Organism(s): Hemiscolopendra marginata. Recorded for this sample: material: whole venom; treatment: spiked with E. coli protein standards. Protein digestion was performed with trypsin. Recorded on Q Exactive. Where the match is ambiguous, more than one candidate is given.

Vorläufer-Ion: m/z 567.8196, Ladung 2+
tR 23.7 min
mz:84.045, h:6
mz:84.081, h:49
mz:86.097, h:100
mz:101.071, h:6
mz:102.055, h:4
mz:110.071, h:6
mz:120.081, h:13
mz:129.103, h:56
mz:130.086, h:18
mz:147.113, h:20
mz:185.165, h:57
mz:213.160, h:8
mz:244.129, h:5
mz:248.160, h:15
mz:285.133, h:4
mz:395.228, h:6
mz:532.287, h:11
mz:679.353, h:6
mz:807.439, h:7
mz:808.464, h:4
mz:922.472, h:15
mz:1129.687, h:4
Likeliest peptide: VLDKFHFTK
Match confidence: 99%
Close rivals: nothing close
Mass error: +1.2 ppm; Intensity explained: 93%; Backbone bonds with an ion: 6 of 8; Neutral mass: 1133.625 Da; Order not shown by the fragments: V1-L2, D3-K4
Peak assignments:
  84.081 Imm-K-NH3
  86.097 Imm-L/I
  110.071 Imm-H
  120.081 Imm-F
  129.103 y1-H2O+
  130.086 y1-NH3+
  147.113 y1+
  185.165 a2+
  213.160 b2+
  244.129 int. DK
  248.160 y2+
  285.133 int. FH
  395.228 y3+
  532.287 y4+
  679.353 y5+
  922.472 y7+